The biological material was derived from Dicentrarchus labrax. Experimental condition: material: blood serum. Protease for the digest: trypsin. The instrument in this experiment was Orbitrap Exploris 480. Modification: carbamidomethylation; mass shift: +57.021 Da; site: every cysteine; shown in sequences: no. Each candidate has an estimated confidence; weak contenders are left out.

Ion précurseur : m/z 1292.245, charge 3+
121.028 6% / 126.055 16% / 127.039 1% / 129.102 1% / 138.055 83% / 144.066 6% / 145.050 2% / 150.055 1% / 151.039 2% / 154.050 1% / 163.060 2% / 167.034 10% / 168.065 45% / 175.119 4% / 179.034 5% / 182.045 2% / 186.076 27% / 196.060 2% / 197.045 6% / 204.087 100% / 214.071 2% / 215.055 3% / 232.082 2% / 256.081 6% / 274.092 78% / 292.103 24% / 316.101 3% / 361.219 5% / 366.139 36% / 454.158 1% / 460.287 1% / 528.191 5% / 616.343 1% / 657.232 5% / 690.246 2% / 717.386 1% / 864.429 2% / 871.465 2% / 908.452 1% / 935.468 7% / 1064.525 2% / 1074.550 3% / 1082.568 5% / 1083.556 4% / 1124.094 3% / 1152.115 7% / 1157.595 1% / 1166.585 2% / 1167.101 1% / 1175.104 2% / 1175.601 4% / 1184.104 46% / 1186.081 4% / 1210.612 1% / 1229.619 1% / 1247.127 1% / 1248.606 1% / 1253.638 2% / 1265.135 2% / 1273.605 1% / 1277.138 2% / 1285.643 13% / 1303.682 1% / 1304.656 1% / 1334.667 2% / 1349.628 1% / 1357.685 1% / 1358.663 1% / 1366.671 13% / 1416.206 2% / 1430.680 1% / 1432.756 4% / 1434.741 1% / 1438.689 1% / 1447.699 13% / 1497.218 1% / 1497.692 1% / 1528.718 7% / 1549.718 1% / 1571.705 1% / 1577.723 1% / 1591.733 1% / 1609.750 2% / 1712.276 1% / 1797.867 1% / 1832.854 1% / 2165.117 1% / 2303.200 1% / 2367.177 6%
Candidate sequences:
1. KTLSWTM[Oxidation]APSALGVMN[Glycan:HexNAc3Hex5NeuAc1]VSVR, 0.90
Modified residues: oxidation on M7 and an N-glycan of composition HexNAc3Hex5NeuAc1 on N16; Elemental formula: C159H264N30O76S2; Explained intensity: 77%; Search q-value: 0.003; Observed mass: 3873.713 Da; Order not shown by the fragments: K1-W5, P9-L12, G13-N16, S18-V19
Fragment annotation:
* 204.087 = HexNAc
* 138.055 = HexNAc fragment
* 274.092 = NeuAc-H2O
* 1184.104 = Y1++
* 168.065 = HexNAc-2H2O
* 366.139 = HexHexNAc
* 186.076 = HexNAc-H2O
* 292.103 = NeuAc
* 1366.671 = Y3++
* 1447.699 = Y4++
* 935.468 = b8
* 1528.718 = Y5++
* 2367.177 = Y1
* 144.066 = HexNAc fragment
* 657.232 = HexHexNAcNeuAc
* 361.219 = y3
* 528.191 = Hex2HexNAc
* 1082.568 = Y0++
* 175.119 = y1
* 871.465 = b8-CH4SO
* 864.429 = b7
* 1303.682 = b12
* 460.287 = y4
* 616.343 = b5
* 717.386 = b6